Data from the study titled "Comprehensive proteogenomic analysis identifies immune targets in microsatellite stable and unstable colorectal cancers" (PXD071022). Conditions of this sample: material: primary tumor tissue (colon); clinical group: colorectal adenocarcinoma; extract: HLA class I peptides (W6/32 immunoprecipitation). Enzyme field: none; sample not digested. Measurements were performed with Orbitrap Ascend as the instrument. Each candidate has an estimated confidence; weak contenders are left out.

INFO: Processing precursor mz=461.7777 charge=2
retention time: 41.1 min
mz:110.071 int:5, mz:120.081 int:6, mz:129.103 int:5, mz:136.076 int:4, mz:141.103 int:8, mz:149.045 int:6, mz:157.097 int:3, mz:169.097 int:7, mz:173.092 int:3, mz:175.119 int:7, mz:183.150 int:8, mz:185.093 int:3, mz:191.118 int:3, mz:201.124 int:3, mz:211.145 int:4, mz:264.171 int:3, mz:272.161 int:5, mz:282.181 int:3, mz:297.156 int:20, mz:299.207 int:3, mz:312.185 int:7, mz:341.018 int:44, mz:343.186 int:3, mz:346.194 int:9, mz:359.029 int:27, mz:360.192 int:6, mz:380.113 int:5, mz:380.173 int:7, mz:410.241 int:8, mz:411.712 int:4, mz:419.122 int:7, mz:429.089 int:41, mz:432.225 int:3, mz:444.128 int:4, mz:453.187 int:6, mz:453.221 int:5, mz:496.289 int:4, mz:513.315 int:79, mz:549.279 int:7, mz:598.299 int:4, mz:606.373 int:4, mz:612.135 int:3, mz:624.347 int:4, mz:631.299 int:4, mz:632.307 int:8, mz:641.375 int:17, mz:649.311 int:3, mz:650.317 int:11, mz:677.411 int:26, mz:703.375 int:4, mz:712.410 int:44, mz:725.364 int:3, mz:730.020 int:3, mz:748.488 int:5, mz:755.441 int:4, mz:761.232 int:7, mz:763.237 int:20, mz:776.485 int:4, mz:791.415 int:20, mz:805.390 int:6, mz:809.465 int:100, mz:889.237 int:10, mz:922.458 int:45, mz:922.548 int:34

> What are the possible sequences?
LPAQPAGLR [confident]

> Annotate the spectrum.
y1 = 175.12, a2 = 183.15, b2 = 211.15, b3-H2O = 264.17, b3 = 282.18, internal PAQ = 297.16, b4 = 410.24, y5-NH3 = 496.29, y5 = 513.32, y6-NH3 = 624.35, y6 = 641.38, y7 = 712.41, y8 = 809.47, precursor = 922.55

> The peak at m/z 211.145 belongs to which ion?
mz=211.145; ion=b2; description=the first 2 residues (LP), charge 1+

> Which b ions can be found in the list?
b2, b3 and b4.

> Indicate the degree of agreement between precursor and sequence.
The error is +1.4 ppm relative to the theoretical m/z of 461.7771.

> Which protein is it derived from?
DnaJ homolog subfamily B member 6 (DNAJB6, O75190), residues 250 to 258.